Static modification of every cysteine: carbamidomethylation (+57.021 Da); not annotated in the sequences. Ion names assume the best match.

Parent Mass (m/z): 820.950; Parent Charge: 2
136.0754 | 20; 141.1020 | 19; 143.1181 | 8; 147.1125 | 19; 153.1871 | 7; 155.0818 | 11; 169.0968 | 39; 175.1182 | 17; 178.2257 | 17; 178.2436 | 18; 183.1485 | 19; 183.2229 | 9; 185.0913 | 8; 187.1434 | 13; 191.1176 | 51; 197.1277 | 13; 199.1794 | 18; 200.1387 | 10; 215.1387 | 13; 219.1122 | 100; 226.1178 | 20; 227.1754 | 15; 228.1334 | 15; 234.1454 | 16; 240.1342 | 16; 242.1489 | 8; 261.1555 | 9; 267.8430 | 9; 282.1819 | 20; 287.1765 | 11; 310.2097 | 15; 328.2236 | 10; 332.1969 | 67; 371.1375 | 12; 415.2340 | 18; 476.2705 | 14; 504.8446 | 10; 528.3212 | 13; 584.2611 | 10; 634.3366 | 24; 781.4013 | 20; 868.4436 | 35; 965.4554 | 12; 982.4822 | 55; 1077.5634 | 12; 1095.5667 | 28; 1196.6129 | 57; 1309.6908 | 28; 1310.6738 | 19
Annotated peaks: 147.11 y(1); 187.14 internal IT-CO; 191.12 a(2); 197.13 internal IT-H2O; 199.18 internal II-CO; 200.14 internal IN-CO; 215.14 internal IT; 219.11 b(2); 227.18 internal II; 228.13 internal IN; 234.15 y(2); 310.21 internal IIT-H2O; 328.22 internal IIT; 332.20 b(3); 476.27 y(4); 528.32 b(5)-H2O; 634.34 y(6); 781.40 y(7); 868.44 y(8); 965.46 y(9)-NH3; 982.48 y(9); 1077.56 y(10)-H2O; 1095.57 y(10); 1196.61 y(11); 1309.69 y(12)
Proposed peptides:
1. AFIITINSFGTELSK [99%]
Molecular formula: C76H121N17O23
Monoisotopic mass: 1639.8821 Da
Intensity explained: 65%
Cleavages seen: 11 of 14
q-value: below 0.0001
Precursor neutral mass: 1639.885 Da
Residues the ladder does not order: A1-F2, G10-T11, E12-L13

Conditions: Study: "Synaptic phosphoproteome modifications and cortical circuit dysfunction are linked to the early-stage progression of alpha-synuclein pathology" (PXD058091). The sample derives from Mus musculus. Conditions of this sample: strain: C57; material: sensorimotor cortex homogenate; treatment: alpha-synuclein preformed fibrils; time: 3 months post-injection; extract: phosphopeptide enrichment (PolyMAC). Protease for the digest: trypsin. MS instrument: Orbitrap Fusion Lumos | fragmentation: HCD.